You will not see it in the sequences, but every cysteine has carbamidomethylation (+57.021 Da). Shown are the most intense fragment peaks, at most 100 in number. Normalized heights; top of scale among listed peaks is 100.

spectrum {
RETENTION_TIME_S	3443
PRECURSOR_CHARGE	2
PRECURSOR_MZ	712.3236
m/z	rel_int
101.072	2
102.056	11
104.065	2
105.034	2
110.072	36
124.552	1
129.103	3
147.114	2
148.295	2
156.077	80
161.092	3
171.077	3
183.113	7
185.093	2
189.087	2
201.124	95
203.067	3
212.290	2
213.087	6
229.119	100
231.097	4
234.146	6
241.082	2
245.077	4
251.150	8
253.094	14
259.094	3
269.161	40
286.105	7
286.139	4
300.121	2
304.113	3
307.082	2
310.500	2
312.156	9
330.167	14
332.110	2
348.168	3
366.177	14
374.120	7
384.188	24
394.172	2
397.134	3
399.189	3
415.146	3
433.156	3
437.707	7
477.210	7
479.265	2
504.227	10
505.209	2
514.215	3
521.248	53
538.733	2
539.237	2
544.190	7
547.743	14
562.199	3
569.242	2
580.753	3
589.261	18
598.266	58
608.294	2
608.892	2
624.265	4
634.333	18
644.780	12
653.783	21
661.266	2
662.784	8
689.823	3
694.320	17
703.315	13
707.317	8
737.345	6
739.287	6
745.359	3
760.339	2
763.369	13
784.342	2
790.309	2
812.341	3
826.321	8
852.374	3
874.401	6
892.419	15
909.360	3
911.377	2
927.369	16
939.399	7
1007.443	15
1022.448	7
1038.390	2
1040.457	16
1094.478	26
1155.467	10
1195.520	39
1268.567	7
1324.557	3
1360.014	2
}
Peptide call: VETSDEEIHDLH
Assignment confidence: 99%
Not ruled out: none
Mods: none
Calculated monoisotopic mass: 1422.6263 Da
Error: +4.5 ppm
Matched intensity: 82%
Bonds covered: 11 of 11
Taxon: Homo sapiens
Measured neutral mass: 1422.633 Da
Residues whose order the peaks leave open: none
Annotation: 102.06 = imm. E | 110.07 = imm. H | 156.08 = y1 | 161.09 = int(TS-CO) | 171.08 = int(TS-H2O) | 189.09 = int(TS) | 201.12 = a2 | 203.07 = int(SD) | 213.09 = int(ET-H2O) | 229.12 = b2 | 231.10 = int(ET) | 241.08 = int(EE-H2O) | 245.08 = int(DE) | 251.15 = y2-H2O | 253.09 = int(HD) | 259.09 = int(EE) | 269.16 = y2 | 286.11 = int(TSD-H2O) | 304.11 = int(TSD) | 312.16 = b3-H2O | 330.17 = b3 | 332.11 = int(SDE) | 366.18 = y3-H2O | 374.12 = int(DEE) | 384.19 = y3 | 399.19 = b4-H2O | 433.16 = int(ETSD) | 437.71 = y7-H2O^2+ | 479.27 = int(IHDL) | 504.23 = y8^2+ | 514.22 = b5-H2O | 521.25 = y4 | 538.73 = y9-H2O^2+ | 539.24 = y9-H2O^2+ isotope | 547.74 = y9^2+ | 569.24 = b10-H2O^2+ | 589.26 = y10-H2O^2+ | 598.27 = y10^2+ | 634.33 = y5 | 653.78 = y11-H2O^2+ | 661.27 = b6 | 662.78 = y11^2+ | 703.32 = precursor-H2O^2+ | 745.36 = y6-H2O | 763.37 = y6 | 790.31 = b7 | 874.40 = y7-H2O | 892.42 = y7 | 1007.44 = y8 | 1022.45 = b9-H2O | 1040.46 = b9 | 1094.48 = y9 | 1195.52 = y10 | 1268.57 = b11 | 1324.56 = y11

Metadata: Species sampled: Homo sapiens. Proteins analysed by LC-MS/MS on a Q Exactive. Experimental condition: method: Q Exactive, LC-MS/MS. Fragmentation technique: HCD.